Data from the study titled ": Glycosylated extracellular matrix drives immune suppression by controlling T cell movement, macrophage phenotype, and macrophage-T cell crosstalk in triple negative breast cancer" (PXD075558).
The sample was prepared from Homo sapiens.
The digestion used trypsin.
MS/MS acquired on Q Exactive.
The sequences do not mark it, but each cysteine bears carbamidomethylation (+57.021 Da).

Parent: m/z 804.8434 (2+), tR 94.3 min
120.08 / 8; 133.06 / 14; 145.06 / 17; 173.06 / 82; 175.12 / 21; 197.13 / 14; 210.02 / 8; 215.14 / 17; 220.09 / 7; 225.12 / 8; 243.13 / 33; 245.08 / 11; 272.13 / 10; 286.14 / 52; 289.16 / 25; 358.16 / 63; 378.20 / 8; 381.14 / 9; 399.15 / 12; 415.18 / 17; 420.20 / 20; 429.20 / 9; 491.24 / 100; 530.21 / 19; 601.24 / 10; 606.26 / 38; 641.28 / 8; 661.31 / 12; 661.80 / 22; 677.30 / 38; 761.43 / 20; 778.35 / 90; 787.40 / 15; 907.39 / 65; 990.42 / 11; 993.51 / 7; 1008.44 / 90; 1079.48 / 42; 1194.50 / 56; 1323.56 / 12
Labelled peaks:
m/z 145.06: a1
m/z 173.06: b1
m/z 175.12: y1
m/z 215.14: internal LE-CO
m/z 225.12: internal LE-H2O
m/z 243.13: internal LE
m/z 245.08: internal ED
m/z 272.13: y2-NH3
m/z 286.14: b2
m/z 289.16: y2
m/z 358.16: internal LED
m/z 415.18: b3
m/z 420.20: y3
m/z 429.20: internal LEDA
m/z 491.24: y4
m/z 530.21: b4
m/z 601.24: b5
m/z 606.26: y5
m/z 677.30: y6
m/z 778.35: y7
m/z 907.39: y8
m/z 1008.44: y9
m/z 1079.48: y10
m/z 1194.50: y11
Sequences that fit:
1. (carb)-ELEDATETADAMNR, 0.90
Mods: carbamylation on the N-terminus | Monoisotopic mass: 1607.6733 Da | Precursor error: -0.7 ppm | Matched intensity: 83% | Backbone bonds with an ion: 13 of 13 | Protein: Myosin-9 (MYH9, P35579) | Organism: Homo sapiens | Measured neutral mass: 1607.672 Da